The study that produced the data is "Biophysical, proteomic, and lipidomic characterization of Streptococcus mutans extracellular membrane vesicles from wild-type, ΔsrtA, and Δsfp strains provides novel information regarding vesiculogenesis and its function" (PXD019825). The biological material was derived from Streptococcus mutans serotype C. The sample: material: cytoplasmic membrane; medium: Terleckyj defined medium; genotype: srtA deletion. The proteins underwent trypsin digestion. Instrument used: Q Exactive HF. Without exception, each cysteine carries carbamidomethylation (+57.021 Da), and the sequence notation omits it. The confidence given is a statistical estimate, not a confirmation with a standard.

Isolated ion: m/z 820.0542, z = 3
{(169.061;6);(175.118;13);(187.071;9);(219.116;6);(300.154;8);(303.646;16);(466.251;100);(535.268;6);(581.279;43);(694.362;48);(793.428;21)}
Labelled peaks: 175.118 = y1 | 466.251 = y4 | 581.279 = y5 | 694.362 = y6 | 793.428 = y7 | 187.071 = b2 | 300.154 = b3 | 169.061 = b2-H2O
Sequence: EGLM[+15.9949]TTIHAYTGDQMVLDGPHR - weak / EGLMTTIHAYTGDQM[+15.9949]VLDGPHR - very weak
Localization is not certain.
Protein match: Glyceraldehyde-3-phosphate dehydrogenase (gapC, Q8DVV3)
Residues: 173-194
Precursor neutral mass: 2457.141 Da